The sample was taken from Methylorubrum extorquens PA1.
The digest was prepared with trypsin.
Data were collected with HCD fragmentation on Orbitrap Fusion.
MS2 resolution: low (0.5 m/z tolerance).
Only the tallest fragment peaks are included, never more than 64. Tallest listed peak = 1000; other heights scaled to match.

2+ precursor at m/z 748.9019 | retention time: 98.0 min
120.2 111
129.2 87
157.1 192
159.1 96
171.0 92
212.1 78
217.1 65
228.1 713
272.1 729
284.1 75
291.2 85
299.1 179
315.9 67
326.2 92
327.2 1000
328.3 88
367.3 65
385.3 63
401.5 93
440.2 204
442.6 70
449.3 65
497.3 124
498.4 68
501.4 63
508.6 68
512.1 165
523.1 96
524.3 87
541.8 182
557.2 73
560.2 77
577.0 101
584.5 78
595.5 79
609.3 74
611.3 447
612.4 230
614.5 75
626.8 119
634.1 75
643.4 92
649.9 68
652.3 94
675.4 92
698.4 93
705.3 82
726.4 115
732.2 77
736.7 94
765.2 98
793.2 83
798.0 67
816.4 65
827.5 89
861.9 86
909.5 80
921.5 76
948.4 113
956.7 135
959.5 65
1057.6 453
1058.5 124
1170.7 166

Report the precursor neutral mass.
1495.789 Da = 2 × (m/z − 1.00728).

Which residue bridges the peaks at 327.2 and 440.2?
Observed difference: 113.0. Matching residue: leucine or isoleucine (L/I). Residue mass: 113.1.

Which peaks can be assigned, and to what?
b3 (327.2) | y2 (272.1) | b2 (228.1) | y9 (1057.6) | y5 (611.3) | y5 iso1 (612.4) | b4 (440.2) | b1 (157.1) | a3 (299.1) | y10 (1170.7) | y8 (956.7) | y4-NH3 (497.3) | y9 iso1 (1058.5) | y6 (726.4) | y10-H2O^2+ (577.0) | b5-H2O (523.1) | b6-H2O (652.3) | y3 (401.5) | y7 (827.5) | a1 (129.2)

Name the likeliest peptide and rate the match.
{"[Carbamyl]-IAVLTETDPIEPR": "90%"}

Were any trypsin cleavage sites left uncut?
No site was missed.

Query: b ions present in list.
b1, b2, b3 and b4.

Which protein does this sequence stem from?
NAD(P) transhydrogenase subunit alpha part 1 (BK022_05945, A0A1S1P313), residues 3 to 15 (shared; other genes: 1).

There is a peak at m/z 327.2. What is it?
The ion b3 gives the peak at m/z 327.2; it corresponds to the first 3 residues (IAV), charge 1+.